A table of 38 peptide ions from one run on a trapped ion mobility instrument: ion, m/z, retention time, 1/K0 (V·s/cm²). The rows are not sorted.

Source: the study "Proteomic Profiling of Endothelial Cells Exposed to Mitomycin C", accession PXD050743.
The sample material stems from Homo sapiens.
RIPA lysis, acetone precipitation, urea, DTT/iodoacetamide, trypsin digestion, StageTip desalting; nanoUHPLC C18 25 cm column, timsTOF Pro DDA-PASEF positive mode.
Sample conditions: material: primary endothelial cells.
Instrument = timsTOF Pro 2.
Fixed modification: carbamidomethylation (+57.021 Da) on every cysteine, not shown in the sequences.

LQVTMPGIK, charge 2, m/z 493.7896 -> 1/K0 0.830, RT 33.7 min
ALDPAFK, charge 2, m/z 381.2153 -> 1/K0 0.735, RT 18.3 min
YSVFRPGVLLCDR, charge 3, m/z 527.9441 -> 1/K0 0.772, RT 40.3 min
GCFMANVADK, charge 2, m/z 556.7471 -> 1/K0 0.875, RT 20.2 min
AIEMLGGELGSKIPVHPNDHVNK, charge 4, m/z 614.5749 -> 1/K0 0.877, RT 35.2 min
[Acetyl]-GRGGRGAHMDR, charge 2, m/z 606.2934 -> 1/K0 0.955, RT 9.9 min
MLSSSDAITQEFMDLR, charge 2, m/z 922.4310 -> 1/K0 1.125, RT 54.1 min
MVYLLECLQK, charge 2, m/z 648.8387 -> 1/K0 0.949, RT 49.3 min
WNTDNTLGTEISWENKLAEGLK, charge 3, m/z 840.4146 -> 1/K0 0.955, RT 52.9 min
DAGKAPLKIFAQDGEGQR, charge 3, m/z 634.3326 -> 1/K0 0.934, RT 25.7 min
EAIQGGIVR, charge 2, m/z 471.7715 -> 1/K0 0.815, RT 15.8 min
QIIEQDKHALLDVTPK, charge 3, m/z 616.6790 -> 1/K0 0.898, RT 27.0 min
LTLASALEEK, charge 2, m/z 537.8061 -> 1/K0 0.901, RT 33.2 min
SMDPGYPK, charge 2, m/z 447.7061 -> 1/K0 0.796, RT 11.8 min
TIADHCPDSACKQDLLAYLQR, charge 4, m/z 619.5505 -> 1/K0 0.871, RT 38.1 min
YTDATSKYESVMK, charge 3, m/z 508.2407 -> 1/K0 0.796, RT 16.6 min
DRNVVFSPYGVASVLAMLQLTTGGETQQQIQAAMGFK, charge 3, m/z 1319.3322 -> 1/K0 1.173, RT 64.0 min
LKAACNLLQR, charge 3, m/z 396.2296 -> 1/K0 0.727, RT 18.0 min
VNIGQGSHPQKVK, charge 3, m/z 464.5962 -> 1/K0 0.779, RT 7.4 min
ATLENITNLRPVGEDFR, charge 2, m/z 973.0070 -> 1/K0 1.207, RT 41.8 min
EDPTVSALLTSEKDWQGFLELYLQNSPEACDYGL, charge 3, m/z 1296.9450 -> 1/K0 1.185, RT 64.0 min
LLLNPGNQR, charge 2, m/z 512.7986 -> 1/K0 0.851, RT 20.7 min
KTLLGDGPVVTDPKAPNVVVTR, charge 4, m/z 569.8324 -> 1/K0 0.886, RT 34.4 min
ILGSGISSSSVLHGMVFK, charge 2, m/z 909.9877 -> 1/K0 1.233, RT 47.8 min
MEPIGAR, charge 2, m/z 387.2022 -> 1/K0 0.751, RT 13.6 min
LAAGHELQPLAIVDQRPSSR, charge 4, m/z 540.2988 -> 1/K0 0.840, RT 34.2 min
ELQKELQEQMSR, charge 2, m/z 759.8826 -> 1/K0 1.046, RT 18.6 min
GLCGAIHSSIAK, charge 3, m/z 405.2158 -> 1/K0 0.745, RT 16.8 min
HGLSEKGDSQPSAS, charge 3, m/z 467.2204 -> 1/K0 0.783, RT 6.7 min
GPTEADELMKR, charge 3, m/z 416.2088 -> 1/K0 0.745, RT 15.3 min
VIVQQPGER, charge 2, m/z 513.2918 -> 1/K0 0.825, RT 11.4 min
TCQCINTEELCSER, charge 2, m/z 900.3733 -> 1/K0 1.061, RT 18.6 min
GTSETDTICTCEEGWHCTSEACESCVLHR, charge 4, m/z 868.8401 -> 1/K0 1.053, RT 26.9 min
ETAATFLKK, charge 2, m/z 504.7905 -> 1/K0 0.860, RT 14.7 min
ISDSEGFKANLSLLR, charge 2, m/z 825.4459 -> 1/K0 1.108, RT 39.2 min
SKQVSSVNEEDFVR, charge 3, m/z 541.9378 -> 1/K0 0.830, RT 17.7 min
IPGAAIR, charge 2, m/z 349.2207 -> 1/K0 0.726, RT 13.4 min
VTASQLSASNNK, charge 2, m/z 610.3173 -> 1/K0 0.927, RT 9.6 min